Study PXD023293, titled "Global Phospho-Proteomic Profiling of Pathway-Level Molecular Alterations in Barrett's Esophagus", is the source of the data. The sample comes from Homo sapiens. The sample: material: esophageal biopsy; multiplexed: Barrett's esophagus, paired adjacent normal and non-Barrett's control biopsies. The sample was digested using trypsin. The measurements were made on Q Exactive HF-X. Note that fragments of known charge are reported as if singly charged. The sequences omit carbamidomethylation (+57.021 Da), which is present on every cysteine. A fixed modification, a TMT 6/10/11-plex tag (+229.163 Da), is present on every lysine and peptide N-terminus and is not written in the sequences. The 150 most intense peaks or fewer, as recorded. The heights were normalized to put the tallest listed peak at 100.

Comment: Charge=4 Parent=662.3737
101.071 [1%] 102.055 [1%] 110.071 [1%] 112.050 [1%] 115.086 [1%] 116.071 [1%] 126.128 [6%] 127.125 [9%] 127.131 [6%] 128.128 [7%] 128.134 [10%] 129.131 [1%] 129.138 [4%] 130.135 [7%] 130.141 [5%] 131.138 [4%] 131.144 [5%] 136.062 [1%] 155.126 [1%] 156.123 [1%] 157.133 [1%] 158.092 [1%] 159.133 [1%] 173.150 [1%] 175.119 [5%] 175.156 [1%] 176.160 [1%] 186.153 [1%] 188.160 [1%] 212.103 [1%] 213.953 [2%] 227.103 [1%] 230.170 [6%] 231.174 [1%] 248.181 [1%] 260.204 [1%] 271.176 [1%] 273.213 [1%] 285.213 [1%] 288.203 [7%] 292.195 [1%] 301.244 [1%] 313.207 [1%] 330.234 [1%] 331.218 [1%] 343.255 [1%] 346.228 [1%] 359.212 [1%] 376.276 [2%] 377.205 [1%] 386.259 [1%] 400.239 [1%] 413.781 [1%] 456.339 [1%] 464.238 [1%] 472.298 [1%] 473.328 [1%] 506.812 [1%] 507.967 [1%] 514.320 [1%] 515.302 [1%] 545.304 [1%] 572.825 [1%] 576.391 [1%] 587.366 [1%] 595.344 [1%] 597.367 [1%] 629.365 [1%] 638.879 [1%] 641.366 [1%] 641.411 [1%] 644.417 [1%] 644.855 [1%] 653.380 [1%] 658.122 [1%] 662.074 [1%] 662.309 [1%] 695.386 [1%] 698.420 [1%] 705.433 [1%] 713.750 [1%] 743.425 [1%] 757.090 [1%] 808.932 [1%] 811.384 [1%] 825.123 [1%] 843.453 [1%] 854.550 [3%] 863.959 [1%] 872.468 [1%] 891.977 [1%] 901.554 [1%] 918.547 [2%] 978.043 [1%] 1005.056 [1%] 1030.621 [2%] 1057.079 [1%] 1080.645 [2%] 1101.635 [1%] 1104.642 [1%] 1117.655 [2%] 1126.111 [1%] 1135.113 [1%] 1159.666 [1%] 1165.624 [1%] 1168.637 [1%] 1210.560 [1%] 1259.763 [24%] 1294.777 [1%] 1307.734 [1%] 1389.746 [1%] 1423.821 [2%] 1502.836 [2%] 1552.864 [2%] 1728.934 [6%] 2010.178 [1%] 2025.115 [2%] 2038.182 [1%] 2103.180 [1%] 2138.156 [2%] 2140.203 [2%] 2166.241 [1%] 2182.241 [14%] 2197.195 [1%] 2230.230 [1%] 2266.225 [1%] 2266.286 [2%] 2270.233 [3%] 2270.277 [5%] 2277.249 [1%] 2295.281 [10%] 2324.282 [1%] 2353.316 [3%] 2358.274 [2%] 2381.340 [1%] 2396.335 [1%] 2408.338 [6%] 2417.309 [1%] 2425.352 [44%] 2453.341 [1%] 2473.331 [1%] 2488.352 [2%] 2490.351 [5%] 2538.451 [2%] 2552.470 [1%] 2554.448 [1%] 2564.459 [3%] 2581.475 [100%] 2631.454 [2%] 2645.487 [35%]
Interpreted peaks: 175.119 -> y1 +R; 288.203 -> y2 +I; 545.304 -> y4 +QE; 1030.621 -> y6 +QK; 1159.666 -> y7 +E; 644.855 -> y8^2 +E; 1389.746 -> y9 +T; 695.386 -> y9^2; 1502.836 -> y10 +L; 1728.934 -> y12 +PE; 2270.277 -> y15 +SPK; 377.205 -> b1 +M[+15.9949]; 464.238 -> b2 +S; 918.547 -> b4 +PK; 572.825 -> b6^2 +PE; 629.365 -> b7^2 +L; 808.932 -> b10^2 +TEE; 2230.230 -> b13 +QKQ; 158.092 -> y1-NH3; 271.176 -> y2-NH3; 506.812 -> y6-H2O^2; 400.239 -> b2-CH4SO; 854.550 -> b4-CH4SO; 1080.645 -> b6-CH4SO; 1294.777 -> b8-CH4SO; 1423.821 -> b9-CH4SO; 1552.864 -> b10-CH4SO; 863.959 -> b11-H2O^2; 2038.182 -> b12-CH4SO; 2166.241 -> b13-CH4SO; 2295.281 -> b14-CH4SO; 658.122 -> precursor-NH3^4; 101.071 -> immonium Q; 102.055 -> immonium E; 230.170 -> whole tag; 126.128 -> reporter; 127.125 -> reporter; 127.131 -> reporter; 128.128 -> reporter; 128.134 -> reporter; 129.131 -> reporter; 129.138 -> reporter; 130.135 -> reporter; 130.141 -> reporter; 131.138 -> reporter; 131.144 -> reporter; 231.174 -> whole tag M+1
Matches:
1. M[+15.9949]SPKPELTEEQKQEIR (probable)
PTMs: oxidation on M1
Molecular formula: C106[13C]12H199N26[15N]3O36S
Monoisotopic mass: 2645.4667 Da
Mass error: -0.4 ppm
Intensity explained: 30%
From protein: Centrin-2 (CETN2, P41208)
Precursor neutral mass: 2645.466 Da